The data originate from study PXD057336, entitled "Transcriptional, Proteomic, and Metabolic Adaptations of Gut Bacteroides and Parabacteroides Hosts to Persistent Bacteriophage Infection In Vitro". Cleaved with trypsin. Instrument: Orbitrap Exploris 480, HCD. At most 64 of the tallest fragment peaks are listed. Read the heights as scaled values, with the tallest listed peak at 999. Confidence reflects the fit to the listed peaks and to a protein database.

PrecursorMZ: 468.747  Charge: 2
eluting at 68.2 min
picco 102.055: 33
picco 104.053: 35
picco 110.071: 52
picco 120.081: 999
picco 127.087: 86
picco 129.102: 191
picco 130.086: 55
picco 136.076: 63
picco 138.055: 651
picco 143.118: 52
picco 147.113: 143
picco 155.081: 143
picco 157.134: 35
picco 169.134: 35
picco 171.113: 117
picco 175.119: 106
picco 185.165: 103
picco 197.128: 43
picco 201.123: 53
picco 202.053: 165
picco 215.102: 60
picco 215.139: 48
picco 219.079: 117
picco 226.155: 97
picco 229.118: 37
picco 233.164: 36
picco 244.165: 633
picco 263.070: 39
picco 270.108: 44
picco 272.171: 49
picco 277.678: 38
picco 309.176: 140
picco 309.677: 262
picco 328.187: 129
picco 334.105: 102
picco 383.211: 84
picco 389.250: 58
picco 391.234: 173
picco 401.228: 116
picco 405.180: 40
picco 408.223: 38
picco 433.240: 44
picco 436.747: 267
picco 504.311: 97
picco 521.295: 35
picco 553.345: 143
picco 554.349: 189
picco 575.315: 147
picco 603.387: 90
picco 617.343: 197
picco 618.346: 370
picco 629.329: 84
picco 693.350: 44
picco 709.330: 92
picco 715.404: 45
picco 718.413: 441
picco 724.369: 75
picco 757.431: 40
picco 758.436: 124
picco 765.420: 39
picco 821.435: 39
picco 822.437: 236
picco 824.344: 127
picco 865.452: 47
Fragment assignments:
147.113: y_1
244.165: y_2
391.234: y_3
603.387: y_5
718.413: y_6
865.452: y_7
219.079: b_2
334.105: b_3
129.102: y_1-18
130.086: y_1-17
226.155: y_2-18
155.081: b_2-64
270.108: b_3-64
629.329: b_6-64
436.747: precursor-64^2
328.187: DVL internal
104.053: imm M
120.081: imm F
Likeliest peptide: AM(+15.99)DVLFPK [almost certain]
Modified residues: oxidation on M2
Calculated monoisotopic mass: 935.4786 Da
Share of listed intensity explained: 44%
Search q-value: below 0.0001
Precursor neutral mass: 935.479 Da